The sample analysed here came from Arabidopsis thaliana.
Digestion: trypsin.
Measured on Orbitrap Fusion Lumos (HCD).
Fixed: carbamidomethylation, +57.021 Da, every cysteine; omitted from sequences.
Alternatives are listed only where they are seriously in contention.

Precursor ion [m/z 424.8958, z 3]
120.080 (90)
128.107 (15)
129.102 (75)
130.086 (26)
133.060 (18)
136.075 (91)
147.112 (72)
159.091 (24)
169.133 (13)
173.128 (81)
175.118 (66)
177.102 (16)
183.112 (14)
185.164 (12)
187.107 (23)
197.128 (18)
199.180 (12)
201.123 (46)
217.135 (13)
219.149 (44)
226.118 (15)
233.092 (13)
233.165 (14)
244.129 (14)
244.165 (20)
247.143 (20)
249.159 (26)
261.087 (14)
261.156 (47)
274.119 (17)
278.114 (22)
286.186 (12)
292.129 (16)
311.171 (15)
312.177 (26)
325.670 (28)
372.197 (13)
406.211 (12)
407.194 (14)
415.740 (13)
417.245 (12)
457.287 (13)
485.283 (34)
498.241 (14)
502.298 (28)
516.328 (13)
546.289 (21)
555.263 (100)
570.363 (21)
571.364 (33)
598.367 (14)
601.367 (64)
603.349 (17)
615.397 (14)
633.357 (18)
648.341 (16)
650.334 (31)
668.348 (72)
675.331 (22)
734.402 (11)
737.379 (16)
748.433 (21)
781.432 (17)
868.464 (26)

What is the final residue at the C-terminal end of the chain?
Residue: arginine (R).

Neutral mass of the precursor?
It comes to 1271.666 Da, via (m/z − 1.00728) × 3.

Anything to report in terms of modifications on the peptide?
No reportable modification.

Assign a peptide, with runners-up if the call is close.
VTGFSIIGGEHR
Estimated probability: 99%

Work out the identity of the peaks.
y1: 175.118
y2: 312.177
y4: 498.241
y5: 555.263
y6: 668.348
y7: 781.432
y8: 868.464
b2: 201.123
y6-H2O: 650.334
y6-H2O 2+: 325.670
b2-H2O: 183.112
a2: 173.128
int GFS-H2O: 274.119
int GFS: 292.129
imm. F: 120.080

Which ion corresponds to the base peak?
What appears at m/z 555.263 is y5, namely the last 5 residues (GGEHR), charge 1+.